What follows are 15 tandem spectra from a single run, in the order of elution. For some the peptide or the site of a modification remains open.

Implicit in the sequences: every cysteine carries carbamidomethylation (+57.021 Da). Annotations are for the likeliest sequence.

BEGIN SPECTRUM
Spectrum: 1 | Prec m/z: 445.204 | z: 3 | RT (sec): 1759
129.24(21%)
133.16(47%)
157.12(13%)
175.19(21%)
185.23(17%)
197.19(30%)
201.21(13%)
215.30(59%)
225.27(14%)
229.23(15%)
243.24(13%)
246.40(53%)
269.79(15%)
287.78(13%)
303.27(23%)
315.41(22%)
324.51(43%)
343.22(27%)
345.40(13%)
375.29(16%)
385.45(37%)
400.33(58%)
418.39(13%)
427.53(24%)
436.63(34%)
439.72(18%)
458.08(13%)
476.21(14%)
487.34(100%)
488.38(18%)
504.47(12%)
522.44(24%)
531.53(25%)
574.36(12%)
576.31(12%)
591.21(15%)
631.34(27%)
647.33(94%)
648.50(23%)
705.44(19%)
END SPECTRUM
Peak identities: y1 +R at 175.19 | y2 +A at 246.40 | y3 +G at 303.27 | y4 +D at 418.39 | y6 +SA at 576.31 | b2 +AE at 201.21 | y2-NH3 at 229.23
Suggested sequence: AEEQRSGSADGAR
Assignment confidence: long shot, 25%
Other possibilities: TGSGGGSSGGGGAGPGGR with an M+1 precursor (long shot, 15%); other (toss-up, 60%)

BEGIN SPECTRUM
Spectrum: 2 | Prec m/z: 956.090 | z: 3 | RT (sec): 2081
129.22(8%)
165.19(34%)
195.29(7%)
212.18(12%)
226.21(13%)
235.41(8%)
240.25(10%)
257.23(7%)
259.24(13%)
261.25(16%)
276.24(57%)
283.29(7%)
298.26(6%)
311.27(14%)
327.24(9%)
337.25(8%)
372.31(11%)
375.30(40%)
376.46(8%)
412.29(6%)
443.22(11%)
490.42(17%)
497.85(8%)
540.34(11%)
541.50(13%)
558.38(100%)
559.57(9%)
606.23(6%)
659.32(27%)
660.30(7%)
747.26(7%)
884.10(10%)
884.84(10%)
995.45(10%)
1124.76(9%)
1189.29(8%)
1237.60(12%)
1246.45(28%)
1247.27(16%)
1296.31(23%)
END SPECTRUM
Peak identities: y2 +NK at 261.25 | y5 +PAE at 558.38 | y6 +T at 659.32 | y8 +PQ at 884.84 | y19++ at 1124.76 | y21++ +DQ at 1246.45 | b2 +M[Oxidation]Q at 276.24 | b3 +V at 375.30 | b4 +D at 490.42 | b6 +QE at 747.26 | b10++ at 606.23 | y1-H2O at 129.22 | y3-H2O at 372.31 | y5-H2O at 540.34 | y5-NH3 at 541.50 | b2-NH3 at 259.24 | y4-H2O or y8++ at 443.22 | y17++ or y9-NH3 at 995.45 | b3 iso1 at 376.46 | y5 iso1 at 559.57 | y6 iso1 at 660.30
Suggested sequence: M[Oxidation]QVDQEEPHTEEQQQQPQTPAENK with an M+1 precursor
Assignment confidence: long shot, 35%
Other possibilities: M[Oxidation]QVDQEEPHTEEQQQ[Deamidated]QPQTPAENK (long shot, 10%); M[Oxidation]QVDQEEPHTEEQQ[Deamidated]QQPQTPAENK (long shot, 10%); M[Oxidation]QVDQEEPHTEEQ[Deamidated]QQQPQTPAENK (long shot, 10%); other (long shot, 35%)

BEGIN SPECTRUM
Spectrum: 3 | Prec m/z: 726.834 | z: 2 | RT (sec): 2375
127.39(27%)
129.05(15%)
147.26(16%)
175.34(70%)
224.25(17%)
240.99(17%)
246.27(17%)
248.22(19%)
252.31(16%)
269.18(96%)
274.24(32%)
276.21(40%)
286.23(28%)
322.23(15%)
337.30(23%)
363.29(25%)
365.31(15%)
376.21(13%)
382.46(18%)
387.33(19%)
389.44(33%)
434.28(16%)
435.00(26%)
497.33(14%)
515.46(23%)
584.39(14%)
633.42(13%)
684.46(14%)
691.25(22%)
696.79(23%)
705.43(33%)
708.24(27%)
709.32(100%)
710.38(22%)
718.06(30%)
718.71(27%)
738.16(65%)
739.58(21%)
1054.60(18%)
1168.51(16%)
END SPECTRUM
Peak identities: y1 +K at 147.26 | y3 +TD at 363.29 | y6 +PYD at 738.16 | y9 +DSN at 1054.60 | b2 +K[Carbamyl]N at 286.23 | y1-H2O at 129.05 | b2-NH3 at 269.18 | b3-NH3 at 382.46 | b4-NH3 at 497.33 | b5-NH3 or y10++ at 584.39 | precursor-H2O++ at 718.06 | precursor-NH3++ at 718.71
Suggested sequence: K[Carbamyl]NIDSNPYDTDK
Assignment confidence: toss-up, 40%
Other possibilities: other (toss-up, 60%)

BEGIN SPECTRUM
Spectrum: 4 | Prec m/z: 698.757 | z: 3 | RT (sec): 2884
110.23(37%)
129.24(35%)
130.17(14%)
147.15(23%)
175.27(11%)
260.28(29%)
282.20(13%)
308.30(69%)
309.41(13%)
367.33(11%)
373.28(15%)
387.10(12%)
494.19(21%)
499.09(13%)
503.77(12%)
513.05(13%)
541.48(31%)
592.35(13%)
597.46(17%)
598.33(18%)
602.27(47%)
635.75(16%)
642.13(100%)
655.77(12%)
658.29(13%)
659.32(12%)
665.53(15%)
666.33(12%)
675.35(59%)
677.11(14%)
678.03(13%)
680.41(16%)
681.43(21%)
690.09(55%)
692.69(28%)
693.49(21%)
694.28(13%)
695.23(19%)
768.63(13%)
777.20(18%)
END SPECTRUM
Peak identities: y1 +K at 147.15 | y2 +L at 260.28 | y3 +I at 373.28 | y5 +PA at 541.48 | y18+++ at 642.13 | b3 +VAH at 308.30 | b9++ at 499.09 | b13++ at 677.11 | b15++ +SI at 777.20 | y1-H2O at 129.24 | precursor-H2O+++ at 692.69 | immonium H at 110.23
Suggested sequence: VAHPIRPKPPSATSIPAILK with an M+1 precursor
Assignment confidence: very likely, 85%
Other possibilities: other (long shot, 15%)
Formula: C97H165N27O24; Explained intensity: 44%; Organism: Mus musculus

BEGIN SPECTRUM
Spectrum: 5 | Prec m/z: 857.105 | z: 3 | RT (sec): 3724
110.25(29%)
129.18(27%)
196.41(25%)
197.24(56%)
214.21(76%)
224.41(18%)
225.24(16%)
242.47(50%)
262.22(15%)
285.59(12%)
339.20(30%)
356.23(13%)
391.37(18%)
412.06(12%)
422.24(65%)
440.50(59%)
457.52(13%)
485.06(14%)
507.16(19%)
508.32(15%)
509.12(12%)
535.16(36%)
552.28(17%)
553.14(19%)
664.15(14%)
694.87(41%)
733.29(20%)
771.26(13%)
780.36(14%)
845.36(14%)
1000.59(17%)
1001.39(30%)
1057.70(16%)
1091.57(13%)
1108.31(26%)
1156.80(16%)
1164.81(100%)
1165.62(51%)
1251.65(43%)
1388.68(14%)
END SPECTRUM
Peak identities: no ion series assigned
Suggested sequence: none found

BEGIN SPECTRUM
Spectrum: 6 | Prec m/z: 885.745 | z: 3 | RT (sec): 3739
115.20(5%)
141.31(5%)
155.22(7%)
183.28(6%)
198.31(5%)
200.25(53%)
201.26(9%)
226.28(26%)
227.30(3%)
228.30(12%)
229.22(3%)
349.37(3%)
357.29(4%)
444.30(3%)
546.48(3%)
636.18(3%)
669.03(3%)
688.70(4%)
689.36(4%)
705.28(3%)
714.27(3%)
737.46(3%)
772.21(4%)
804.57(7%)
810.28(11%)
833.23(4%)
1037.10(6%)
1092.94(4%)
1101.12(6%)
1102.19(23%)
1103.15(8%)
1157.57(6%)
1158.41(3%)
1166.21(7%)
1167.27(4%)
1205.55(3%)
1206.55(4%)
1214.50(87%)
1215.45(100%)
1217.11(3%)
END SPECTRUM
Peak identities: y5 at 636.18 | y6 +T at 737.46 | y11++ at 689.36 | y13++ +TE at 804.57 | y18++ at 1102.19 | y19++ +Q at 1166.21 | y20++ +P at 1214.50 | y20+++ at 810.28 | b2 +NI at 228.30 | y18-H2O++ at 1092.94 | y20-H2O++ at 1205.55 | a2 at 200.25
Suggested sequence: NIPQMSFDDTEREPEQ[Deamidated]TFSLNR
Assignment confidence: toss-up, 55%
Other possibilities: NIPQMSFDDTEREPEQTFSLNR with an M+1 precursor (long shot, 25%); other (long shot, 20%)

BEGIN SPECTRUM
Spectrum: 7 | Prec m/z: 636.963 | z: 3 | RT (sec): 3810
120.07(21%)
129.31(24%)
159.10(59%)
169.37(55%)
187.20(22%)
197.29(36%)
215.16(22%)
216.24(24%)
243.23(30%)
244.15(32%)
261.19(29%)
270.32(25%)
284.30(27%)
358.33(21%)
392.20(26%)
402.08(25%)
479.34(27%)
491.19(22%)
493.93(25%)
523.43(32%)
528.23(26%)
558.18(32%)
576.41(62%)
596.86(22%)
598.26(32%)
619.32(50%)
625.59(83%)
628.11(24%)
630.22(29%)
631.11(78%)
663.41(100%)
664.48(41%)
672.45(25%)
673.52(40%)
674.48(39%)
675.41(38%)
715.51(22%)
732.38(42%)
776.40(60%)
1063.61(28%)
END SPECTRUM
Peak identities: y2 +NK at 261.19 | y4 +WE at 576.41 | y5 +S at 663.41 | y6 +I at 776.40 | y9 +GTE at 1063.61 | b6 at 732.38 | y2-H2O at 243.23 | immonium W at 159.10 | y5 iso1 at 664.48
Suggested sequence: WNTDNTLGTEISWENK with an M+1 precursor
Assignment confidence: very likely, 90%
Formula: C83H122N22O30; Explained intensity: 31%

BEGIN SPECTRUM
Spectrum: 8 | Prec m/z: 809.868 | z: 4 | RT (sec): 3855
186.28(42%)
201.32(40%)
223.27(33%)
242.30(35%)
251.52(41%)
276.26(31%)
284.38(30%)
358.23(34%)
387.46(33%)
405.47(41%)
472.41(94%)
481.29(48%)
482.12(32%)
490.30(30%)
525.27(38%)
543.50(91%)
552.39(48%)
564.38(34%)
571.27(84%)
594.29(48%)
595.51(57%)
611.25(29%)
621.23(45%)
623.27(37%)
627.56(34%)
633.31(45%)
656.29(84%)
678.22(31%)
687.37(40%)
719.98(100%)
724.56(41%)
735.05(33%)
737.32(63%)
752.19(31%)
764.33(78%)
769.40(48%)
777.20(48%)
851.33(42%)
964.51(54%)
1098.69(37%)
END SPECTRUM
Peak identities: y2 +EK at 276.26 | y3 +E at 405.47 | y4 +F at 552.39 | y5 +A at 623.27 | y9 at 1098.69 | b5 at 594.29 | b12++ at 678.22 | b14++ +DG at 764.33 | a2 at 223.27
Suggested sequence: HIDIDPNN[Deamidated]AHILDGNAADLQAECDAFEEK
Assignment confidence: long shot, 25%
Other possibilities: HIDIDPN[Deamidated]NAHILDGNAADLQAECDAFEEK (long shot, 25%); HIDIDPNNAHILDGNAADLQAECDAFEEK with an M+1 precursor (long shot, 20%); HIDIDPNNAHILDGN[Deamidated]AADLQAECDAFEEK (long shot, 15%); other (long shot, 15%)
Organism: Mus musculus

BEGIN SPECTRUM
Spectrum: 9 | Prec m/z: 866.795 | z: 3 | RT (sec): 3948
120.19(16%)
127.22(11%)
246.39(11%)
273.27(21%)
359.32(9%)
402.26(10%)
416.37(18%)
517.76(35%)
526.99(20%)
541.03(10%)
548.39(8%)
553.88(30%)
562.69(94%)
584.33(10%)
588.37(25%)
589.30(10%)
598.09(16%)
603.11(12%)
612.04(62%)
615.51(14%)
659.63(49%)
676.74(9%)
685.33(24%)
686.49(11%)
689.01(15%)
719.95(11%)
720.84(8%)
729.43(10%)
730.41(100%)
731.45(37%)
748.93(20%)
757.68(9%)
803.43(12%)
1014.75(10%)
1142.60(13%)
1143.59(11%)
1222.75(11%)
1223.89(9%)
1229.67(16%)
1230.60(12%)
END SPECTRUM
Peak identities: y2 +VK at 246.39 | y3 +L at 359.32 | y4 +G at 416.37 | y6 +AT at 588.37 | y7 +A at 659.63 | y8 +A at 730.41 | y11 +GNI at 1014.75 | y13 +GA at 1142.60 | y14 +S at 1229.67 | y14++ at 615.51 | y15++ +F at 689.01 | b2 +TK[Carbamyl] at 273.27 | b3 +E at 402.26 | b10++ at 526.99 | b11++ +A at 562.69 | b12 +V at 1222.75 | b12++ at 612.04 | b13++ +F at 685.33 | b15++ +SG at 757.68 | b17+++ +AG at 548.39 | b5-NH3 at 584.33 | b14-H2O++ at 719.95 | y5 or b10-H2O++ at 517.76 | immonium F at 120.19 | y6 iso1 at 589.30 | y8 iso1 at 731.45 | y13 iso1 at 1143.59 | b12 iso1 at 1223.89 | y14 iso1 at 1230.60
Suggested sequence: TK[Carbamyl]EQASHLGGAVFSGAGNIAAATGLVK
Assignment confidence: very likely, 85%
Other possibilities: other (long shot, 15%)
Formula: C112H184N34O37; Explained intensity: 82%; Organism: Mus musculus

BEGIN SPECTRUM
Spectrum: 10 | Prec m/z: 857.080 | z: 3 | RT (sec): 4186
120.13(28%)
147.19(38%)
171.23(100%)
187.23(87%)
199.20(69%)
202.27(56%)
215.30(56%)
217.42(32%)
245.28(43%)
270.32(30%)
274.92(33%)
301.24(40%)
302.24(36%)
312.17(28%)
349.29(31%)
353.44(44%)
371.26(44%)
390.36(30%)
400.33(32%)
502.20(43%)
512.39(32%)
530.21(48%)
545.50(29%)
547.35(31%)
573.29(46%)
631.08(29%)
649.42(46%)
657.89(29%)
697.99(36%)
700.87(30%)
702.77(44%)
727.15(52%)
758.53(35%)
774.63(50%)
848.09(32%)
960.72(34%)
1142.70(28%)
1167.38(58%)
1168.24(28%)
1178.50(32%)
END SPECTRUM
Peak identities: y1 +K at 147.19 | b2 +DV at 215.30 | b5 +SSL at 502.20 | b6 +F at 649.42 | a2 at 187.23 | y8 or y16++ at 960.72 | immonium F at 120.13
Suggested sequence: DVSSLFPDVVNCM[Oxidation]QTDNLELKK with an M+1 precursor
Assignment confidence: toss-up, 55%
Other possibilities: DVSSLFPDVVN[Deamidated]CM[Oxidation]QTDNLELKK (long shot, 15%); DVSSLFPDVVNCM[Oxidation]Q[Deamidated]TDNLELKK (long shot, 5%); other (long shot, 25%)

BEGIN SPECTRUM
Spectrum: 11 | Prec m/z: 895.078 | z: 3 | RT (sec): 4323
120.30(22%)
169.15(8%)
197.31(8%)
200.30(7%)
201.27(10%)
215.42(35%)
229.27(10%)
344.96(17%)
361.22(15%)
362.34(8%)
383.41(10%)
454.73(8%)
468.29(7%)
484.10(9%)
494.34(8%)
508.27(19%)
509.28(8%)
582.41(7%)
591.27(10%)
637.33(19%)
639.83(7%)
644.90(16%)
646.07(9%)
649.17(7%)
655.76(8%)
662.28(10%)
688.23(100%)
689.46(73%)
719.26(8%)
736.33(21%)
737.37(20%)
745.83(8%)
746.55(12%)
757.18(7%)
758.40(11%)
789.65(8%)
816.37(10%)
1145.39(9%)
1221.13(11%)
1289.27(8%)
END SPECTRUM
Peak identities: y3 +GER at 361.22 | y5 +TE at 591.27 | y6 +P at 688.23 | y6++ at 344.96 | y7 +Q at 816.37 | b5 at 649.17 | b4-H2O at 468.29
Suggested sequence: EIENYPHFFLDFENAQPTEGER with an M+1 precursor
Assignment confidence: likely, 80%
Other possibilities: other (long shot, 20%)

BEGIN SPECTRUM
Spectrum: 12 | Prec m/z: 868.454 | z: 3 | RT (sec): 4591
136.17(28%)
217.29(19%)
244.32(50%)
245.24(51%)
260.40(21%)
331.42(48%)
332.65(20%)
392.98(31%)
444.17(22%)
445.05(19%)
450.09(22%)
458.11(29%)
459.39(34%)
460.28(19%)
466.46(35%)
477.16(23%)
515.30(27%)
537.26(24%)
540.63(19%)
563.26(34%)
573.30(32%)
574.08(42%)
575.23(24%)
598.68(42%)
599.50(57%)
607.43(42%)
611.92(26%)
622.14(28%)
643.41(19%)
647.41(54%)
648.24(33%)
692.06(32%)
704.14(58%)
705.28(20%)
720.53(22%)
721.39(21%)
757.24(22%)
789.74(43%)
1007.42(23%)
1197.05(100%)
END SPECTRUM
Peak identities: y7 at 789.74 | y8++ +Y at 477.16 | y10 +PF at 1197.05 | y18++ at 1007.42 | b8++ at 466.46 | b11++ +PPP at 611.92 | b12++ +A at 647.41 | b13++ +L at 704.14 | b4-H2O at 459.39 | immonium Y at 136.17
Suggested sequence: QNHPLPFPPPPALPFYPASVYPR with an M+1 precursor
Assignment confidence: likely, 70%
Other possibilities: QN[Deamidated]HPLPFPPPPALPFYPASVYPR (long shot, 10%); other (long shot, 20%)

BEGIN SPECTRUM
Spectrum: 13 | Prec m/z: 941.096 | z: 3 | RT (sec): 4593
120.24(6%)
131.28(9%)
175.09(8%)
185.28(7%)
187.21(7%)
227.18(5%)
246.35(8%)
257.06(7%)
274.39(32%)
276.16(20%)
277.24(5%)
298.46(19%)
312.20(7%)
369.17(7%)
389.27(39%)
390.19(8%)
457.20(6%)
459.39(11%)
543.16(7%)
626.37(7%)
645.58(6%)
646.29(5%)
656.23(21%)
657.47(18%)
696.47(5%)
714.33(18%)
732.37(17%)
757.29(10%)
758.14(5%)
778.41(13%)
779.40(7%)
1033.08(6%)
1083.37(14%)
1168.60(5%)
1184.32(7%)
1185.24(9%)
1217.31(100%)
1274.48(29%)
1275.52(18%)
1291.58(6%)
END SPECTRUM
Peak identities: y1 +R at 175.09 | y2 +H at 312.20 | y3 +F at 459.39 | y6 +GM[Oxidation]D at 778.41 | y11 at 1291.58 | y11++ at 646.29 | y18++ at 1033.08 | y19++ +T at 1083.37 | y21++ +GL at 1168.60 | y22++ +P at 1217.31 | b2 +IC at 274.39 | b3 +D at 389.27 | b5 +PG at 543.16 | b6 +L at 656.23 | b7 +T at 757.29 | y23++ or y11-NH3 at 1274.48 | immonium F at 120.24 | b3 iso1 at 390.19 | b7 iso1 at 758.14 | y6 iso1 at 779.40
Suggested sequence: ICDPGLTSFEPEALGN[Deamidated]LVEGM[Oxidation]DFHR
Assignment confidence: likely, 80%
Other possibilities: other (long shot, 20%)

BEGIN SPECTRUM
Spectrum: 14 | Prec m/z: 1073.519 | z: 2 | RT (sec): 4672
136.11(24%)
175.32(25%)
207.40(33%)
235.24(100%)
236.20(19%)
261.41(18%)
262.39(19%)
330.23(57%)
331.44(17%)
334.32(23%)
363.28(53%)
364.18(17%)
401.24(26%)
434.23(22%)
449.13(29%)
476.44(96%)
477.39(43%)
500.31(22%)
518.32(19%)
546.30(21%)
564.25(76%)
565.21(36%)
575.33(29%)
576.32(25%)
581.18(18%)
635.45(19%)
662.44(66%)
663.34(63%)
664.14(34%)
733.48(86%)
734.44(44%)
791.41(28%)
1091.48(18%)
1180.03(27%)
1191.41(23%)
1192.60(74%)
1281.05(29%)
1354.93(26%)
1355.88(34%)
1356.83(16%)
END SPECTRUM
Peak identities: y1 +R at 175.32 | y2 +S at 262.39 | y3 +T at 363.28 | y4 +L at 476.44 | y5 +V at 575.33 | y6 +S at 662.44 | y7 +A at 733.48 | y11 at 1191.41 | y12 +Y at 1354.93 | b2 +YA at 235.24 | b3 +V at 334.32 | b4 +D at 449.13 | b5 +D at 564.25 | b7 +VQ at 791.41 | b5-H2O at 546.30 | a2 at 207.40 | a6 at 635.45 | y3 iso1 at 364.18 | b5 iso1 at 565.21 | y7 iso1 at 734.44
Suggested sequence: YAVDDVQYTDEIASVLTSR with an M+1 precursor
Assignment confidence: very likely, 85%
Other possibilities: other (long shot, 15%)
Formula: C93H145N23O35; Explained intensity: 58%; Organism: Mus musculus

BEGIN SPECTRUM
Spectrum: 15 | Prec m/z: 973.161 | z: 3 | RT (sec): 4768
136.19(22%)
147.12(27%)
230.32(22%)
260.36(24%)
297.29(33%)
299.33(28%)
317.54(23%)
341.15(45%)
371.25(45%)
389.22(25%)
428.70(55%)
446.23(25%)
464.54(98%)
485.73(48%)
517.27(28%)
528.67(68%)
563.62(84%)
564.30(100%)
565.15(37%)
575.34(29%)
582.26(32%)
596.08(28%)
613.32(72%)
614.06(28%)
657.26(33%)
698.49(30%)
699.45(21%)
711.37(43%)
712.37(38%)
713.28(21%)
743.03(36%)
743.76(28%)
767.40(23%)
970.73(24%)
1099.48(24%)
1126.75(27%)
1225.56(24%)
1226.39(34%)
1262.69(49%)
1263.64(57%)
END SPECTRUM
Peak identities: y1 +K at 147.12 | y2 +L at 260.36 | y3 +E at 389.22 | y4 +Q at 517.27 | y8 at 970.73 | y8++ at 485.73 | y9 +E at 1099.48 | y10 +Y at 1262.69 | b5 at 596.08 | b7++ +FL at 428.70 | b8++ +A at 464.54 | b9++ +Q at 528.67 | b10 +A at 1126.75 | b10++ at 563.62 | b11 +V at 1225.56 | b12++ +S at 657.26 | b13-H2O++ at 698.49 | b11++ or y5-NH3 at 613.32 | immonium Y at 136.19
Suggested sequence: HELDTFLAQAVSTQLYEPDQLQELK with an M+1 precursor
Assignment confidence: very likely, 90%
Formula: C130H202N32O44; Explained intensity: 51%; Organism: Mus musculus

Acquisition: The sample is from Mus musculus. Recorded for this sample: material: retina; genotype: RhoP23H/WT heterozygous; health: retinitis pigmentosa model (autosomal dominant). Protease used: trypsin. Fragmentation was carried out by HCD, with Orbitrap Fusion Lumos as the instrument. Fragments were measured at unit resolution, so match them within 0.5 m/z.